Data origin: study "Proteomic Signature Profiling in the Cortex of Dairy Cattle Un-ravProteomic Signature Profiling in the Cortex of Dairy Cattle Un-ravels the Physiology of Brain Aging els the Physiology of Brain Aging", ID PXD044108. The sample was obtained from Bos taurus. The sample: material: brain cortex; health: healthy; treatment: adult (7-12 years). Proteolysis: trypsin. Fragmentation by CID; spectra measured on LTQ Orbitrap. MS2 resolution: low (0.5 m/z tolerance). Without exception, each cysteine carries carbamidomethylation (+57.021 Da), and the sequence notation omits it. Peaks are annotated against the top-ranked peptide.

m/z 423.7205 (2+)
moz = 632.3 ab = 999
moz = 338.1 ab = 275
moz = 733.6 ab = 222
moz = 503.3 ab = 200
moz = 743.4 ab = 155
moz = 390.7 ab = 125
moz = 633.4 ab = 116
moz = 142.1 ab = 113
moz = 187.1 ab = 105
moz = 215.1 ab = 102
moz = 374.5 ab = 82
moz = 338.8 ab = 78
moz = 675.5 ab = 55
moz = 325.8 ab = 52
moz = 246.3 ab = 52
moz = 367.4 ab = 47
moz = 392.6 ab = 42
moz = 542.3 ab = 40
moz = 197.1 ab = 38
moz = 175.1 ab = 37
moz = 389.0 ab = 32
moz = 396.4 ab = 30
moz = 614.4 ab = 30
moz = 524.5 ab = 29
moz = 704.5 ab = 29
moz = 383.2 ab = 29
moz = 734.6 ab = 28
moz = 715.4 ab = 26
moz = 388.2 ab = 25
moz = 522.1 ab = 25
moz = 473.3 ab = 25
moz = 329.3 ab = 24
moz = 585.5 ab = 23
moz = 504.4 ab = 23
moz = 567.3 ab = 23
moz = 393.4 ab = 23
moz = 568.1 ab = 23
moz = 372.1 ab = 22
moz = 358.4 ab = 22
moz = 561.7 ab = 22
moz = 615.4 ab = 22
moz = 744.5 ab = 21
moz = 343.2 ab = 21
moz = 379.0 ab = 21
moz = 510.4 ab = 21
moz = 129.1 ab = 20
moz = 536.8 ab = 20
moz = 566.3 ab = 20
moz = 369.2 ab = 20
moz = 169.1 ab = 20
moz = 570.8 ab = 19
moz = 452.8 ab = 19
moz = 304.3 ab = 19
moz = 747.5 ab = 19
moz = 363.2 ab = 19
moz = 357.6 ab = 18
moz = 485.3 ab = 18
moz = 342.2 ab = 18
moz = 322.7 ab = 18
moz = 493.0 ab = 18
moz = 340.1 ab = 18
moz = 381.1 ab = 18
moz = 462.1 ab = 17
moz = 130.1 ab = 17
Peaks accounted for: 175.1 [y1] | 246.3 [y2] | 374.5 [y3] | 503.3 [y4] | 632.3 [y5] | 733.6 [y6] | 215.1 [b2] | 473.3 [b4] | 715.4 [y6-H2O] | 197.1 [b2-H2O] | 187.1 [a2] | 504.4 [y4 isotope] | 633.4 [y5 isotope] | 734.6 [y6 isotope]
Peptide: ITEEQAR [probable, 85%]; or LTEEQAR [unlikely, 15%]
I/L variants: identical fragment masses.
Chemical formula: C34H59N11O14 | Monoisotopic mass: 845.4243 Da | Bond coverage: 6 of 6 | Order not shown by the fragments: none